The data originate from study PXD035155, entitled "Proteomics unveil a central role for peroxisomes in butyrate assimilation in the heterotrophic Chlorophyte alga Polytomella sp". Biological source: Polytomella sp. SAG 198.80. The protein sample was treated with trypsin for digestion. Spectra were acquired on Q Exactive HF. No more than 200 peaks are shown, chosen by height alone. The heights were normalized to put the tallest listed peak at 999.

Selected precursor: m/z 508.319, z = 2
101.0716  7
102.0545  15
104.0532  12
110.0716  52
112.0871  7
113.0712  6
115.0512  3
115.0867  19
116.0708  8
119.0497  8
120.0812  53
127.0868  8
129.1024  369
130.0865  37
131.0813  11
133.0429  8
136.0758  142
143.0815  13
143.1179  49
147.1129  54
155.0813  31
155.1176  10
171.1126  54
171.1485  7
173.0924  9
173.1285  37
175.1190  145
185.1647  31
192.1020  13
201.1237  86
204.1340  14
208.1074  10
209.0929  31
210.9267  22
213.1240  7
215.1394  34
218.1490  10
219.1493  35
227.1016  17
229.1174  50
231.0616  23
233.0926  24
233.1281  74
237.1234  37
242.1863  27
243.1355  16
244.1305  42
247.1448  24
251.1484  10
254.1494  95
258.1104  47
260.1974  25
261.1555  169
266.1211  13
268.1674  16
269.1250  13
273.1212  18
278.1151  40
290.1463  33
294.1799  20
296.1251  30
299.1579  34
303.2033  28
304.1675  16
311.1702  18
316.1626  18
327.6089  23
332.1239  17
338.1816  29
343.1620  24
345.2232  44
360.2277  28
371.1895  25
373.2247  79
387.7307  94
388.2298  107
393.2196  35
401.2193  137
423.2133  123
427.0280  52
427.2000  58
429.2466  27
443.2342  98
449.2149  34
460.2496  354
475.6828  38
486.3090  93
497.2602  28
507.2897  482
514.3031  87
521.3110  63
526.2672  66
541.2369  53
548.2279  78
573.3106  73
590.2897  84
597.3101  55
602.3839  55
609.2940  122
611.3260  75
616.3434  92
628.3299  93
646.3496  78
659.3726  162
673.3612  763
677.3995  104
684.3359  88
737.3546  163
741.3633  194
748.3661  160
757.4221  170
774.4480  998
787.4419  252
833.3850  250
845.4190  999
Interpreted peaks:
  147.11 y1 +K
  261.16 y2 +N
  521.31 y4 +FL
  677.40 y6 +GV
  774.45 y7 +P
  387.73 y7++
  242.19 b2 +LK
  129.10 y1-H2O
  130.09 y1-NH3
  244.13 y2-NH3
  757.42 y7-NH3
  120.08 immonium F
Putative peptide: LKPGVFLNK
Chance of being right: 95%
Could also be: none
PTMs: none
Molecular formula: C49H82N12O11
Share of listed intensity explained: 22%
Backbone bonds with an ion: 5 of 8
Precursor neutral mass: 1014.623 Da